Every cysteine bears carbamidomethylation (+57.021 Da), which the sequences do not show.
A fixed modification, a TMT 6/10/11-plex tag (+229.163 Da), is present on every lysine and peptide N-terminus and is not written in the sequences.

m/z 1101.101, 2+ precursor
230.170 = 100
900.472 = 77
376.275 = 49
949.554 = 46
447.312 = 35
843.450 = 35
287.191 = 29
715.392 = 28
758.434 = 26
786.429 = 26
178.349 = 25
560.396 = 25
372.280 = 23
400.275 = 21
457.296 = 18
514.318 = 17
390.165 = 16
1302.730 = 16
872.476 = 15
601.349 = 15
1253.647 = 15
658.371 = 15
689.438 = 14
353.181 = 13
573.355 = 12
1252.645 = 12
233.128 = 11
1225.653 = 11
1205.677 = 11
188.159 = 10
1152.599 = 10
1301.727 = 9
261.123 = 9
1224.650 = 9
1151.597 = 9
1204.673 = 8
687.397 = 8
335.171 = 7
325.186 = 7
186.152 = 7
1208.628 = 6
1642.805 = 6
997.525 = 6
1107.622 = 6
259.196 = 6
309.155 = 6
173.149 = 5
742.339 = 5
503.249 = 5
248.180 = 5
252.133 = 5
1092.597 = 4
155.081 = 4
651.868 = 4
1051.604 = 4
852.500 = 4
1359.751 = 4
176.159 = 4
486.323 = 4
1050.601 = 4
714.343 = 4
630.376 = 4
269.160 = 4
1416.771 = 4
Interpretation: GLGGSGGAGGPPGTPYELAK (prob. 99%)
PTMs: only the fixed ones | Chemical formula: C92[13C]8H159N23[15N]2O30 | Matched intensity: 87% | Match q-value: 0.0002 | Protein's organism: Homo sapiens | Precursor neutral mass: 2200.187 Da | Residues whose order the peaks leave open: none
Assigned peaks:
230.170 = 100 = cleaved tag
900.472 = 77 = b10
376.275 = 49 = y1
949.554 = 46 = y6
447.312 = 35 = y2
843.450 = 35 = b9
287.191 = 29 = b1
715.392 = 28 = b7
758.434 = 26 = a8
786.429 = 26 = b8
178.349 = 25 = none
560.396 = 25 = y3
372.280 = 23 = a2
400.275 = 21 = b2
457.296 = 18 = b3
514.318 = 17 = b4
390.165 = 16 = internal-PYE
1302.730 = 16 = none
872.476 = 15 = a10
601.349 = 15 = b5
1253.647 = 15 = b14 isotope
658.371 = 15 = b6
689.438 = 14 = y4
353.181 = 13 = internal-PPGT
573.355 = 12 = a5
1252.645 = 12 = b14
233.128 = 11 = internal-PY-CO
1225.653 = 11 = a14 isotope
1205.677 = 11 = y9 isotope
188.159 = 10 = none
1152.599 = 10 = b13 isotope
1301.727 = 9 = y10
261.123 = 9 = internal-PY
1224.650 = 9 = a14
1151.597 = 9 = b13
1204.673 = 8 = y9
687.397 = 8 = a7
335.171 = 7 = none
325.186 = 7 = none
186.152 = 7 = none
1208.628 = 6 = none
1642.805 = 6 = none
997.525 = 6 = b11
1107.622 = 6 = y8
259.196 = 6 = a1
309.155 = 6 = internal-GGPP
173.149 = 5 = none
742.339 = 5 = none
503.249 = 5 = internal-PYEL
248.180 = 5 = none
252.133 = 5 = internal-GPP
1092.597 = 4 = none
155.081 = 4 = internal-GP
651.868 = 4 = none
1051.604 = 4 = y7 isotope
852.500 = 4 = y5
1359.751 = 4 = none
176.159 = 4 = none
486.323 = 4 = a4
1050.601 = 4 = y7
714.343 = 4 = none
630.376 = 4 = a6
269.160 = 4 = none
1416.771 = 4 = none

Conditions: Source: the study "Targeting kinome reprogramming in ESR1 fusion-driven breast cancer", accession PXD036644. The study's record names Homo sapiens and Mus musculus. Digestion was done with trypsin. Instrument: LTQ Orbitrap; fragmentation: HCD.